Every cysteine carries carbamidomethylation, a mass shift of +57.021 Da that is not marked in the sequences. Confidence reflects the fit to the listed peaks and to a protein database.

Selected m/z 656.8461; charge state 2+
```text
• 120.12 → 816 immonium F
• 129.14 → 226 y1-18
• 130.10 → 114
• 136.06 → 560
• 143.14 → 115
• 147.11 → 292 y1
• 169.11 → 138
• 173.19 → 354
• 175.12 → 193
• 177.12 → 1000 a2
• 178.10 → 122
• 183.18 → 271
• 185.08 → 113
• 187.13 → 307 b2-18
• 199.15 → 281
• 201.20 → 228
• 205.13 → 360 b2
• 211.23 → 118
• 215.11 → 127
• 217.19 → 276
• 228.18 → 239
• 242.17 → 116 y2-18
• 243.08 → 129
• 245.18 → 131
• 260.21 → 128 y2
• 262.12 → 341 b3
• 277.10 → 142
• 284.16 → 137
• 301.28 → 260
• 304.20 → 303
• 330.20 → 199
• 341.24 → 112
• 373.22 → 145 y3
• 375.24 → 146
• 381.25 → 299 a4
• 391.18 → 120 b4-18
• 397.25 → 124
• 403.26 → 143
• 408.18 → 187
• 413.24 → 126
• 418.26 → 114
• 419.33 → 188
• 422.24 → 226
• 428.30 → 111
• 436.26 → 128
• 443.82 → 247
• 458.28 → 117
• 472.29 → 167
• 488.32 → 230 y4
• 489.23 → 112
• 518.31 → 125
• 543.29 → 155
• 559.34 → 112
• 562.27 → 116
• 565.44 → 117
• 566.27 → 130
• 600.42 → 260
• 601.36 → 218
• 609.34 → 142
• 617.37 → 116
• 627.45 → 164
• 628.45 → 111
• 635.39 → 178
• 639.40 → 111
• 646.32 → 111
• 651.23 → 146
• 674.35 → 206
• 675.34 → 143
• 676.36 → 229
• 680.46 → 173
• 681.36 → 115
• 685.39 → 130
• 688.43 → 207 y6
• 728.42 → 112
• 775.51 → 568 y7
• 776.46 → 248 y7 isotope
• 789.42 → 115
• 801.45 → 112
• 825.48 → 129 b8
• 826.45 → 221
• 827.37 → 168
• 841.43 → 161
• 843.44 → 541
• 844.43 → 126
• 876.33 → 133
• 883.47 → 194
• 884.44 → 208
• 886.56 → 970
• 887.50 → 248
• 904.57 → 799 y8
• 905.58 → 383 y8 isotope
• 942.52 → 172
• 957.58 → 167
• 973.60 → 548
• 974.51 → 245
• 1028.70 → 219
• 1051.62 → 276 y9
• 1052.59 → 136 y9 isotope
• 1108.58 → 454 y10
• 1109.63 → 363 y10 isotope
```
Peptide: GFGFESSIDLLK - 0.99
Cleavages seen: 9 of 11 | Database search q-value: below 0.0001 | Source protein: Uncharacterized protein (Nmar_1185, A9A5S6) | Protein positions: 100-111 | Observed mass: 1311.678 Da

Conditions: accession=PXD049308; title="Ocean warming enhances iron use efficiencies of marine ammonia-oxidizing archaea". The sample is from Nitrosopumilus maritimus SCM1. The sample: strain: SCM1; material: whole cells; medium: trace metal clean medium with 1 mM ammonia. The peptides result from digestion with trypsin. MS used: Orbitrap Fusion. Fragment m/z values are accurate only to about 0.5.